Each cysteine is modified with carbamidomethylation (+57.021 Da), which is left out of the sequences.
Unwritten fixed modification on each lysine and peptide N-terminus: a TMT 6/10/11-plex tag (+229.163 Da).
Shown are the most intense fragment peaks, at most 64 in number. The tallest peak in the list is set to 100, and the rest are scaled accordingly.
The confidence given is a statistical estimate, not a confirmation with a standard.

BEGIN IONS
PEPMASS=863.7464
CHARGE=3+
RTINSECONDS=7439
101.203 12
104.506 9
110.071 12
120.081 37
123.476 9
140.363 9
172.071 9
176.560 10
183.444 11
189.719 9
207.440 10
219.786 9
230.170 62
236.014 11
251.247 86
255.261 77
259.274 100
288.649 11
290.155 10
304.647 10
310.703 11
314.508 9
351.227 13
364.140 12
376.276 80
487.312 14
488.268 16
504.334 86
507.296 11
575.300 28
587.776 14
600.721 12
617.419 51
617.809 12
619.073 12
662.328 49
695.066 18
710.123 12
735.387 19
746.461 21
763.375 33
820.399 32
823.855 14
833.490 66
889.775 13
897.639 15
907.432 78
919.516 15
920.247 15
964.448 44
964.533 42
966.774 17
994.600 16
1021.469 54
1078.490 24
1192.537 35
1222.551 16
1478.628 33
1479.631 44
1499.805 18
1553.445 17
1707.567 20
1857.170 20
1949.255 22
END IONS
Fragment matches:
376.276: y1+ +K
504.334: y2+ +Q
617.419: y3+ +L
746.461: y4+ +E
833.490: y5+ +S
964.533: y6+ +M
488.268: b3+ +GSN
575.300: b4+ +S
662.328: b5+ +S
763.375: b6+ +T
820.399: b7+ +G
907.432: b8+ +S
964.448: b9+ +G
1021.469: b10+ +G
1078.490: b11+ +G
1192.537: b13+ +GG
1478.628: b17+
487.312: y2-NH3+
735.387: a6+
172.071: int GGG
120.081: F immonium
230.170: whole tag
1479.631: b17+ M+1
Top candidate: GSNSSTGSGGGGGGGGDFMSELQK
Conf.: 0.99
Calculated monoisotopic mass: 2588.2179 Da
Cleavages seen: 17 of 23
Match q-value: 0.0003
Observed mass: 2588.217 Da

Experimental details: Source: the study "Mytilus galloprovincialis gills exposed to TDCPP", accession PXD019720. Sample species: Mytilus galloprovincialis. Recorded for this sample: run type: fraction series; material: gills; mixed conditions: control, solvent control (acetone) and TDCPP 10 µg/L at 7 and 28 days; extract: high pH reversed-phase peptide fraction; fraction: fraction 4. Digestion was done with trypsin. Acquired on LTQ Orbitrap Elite.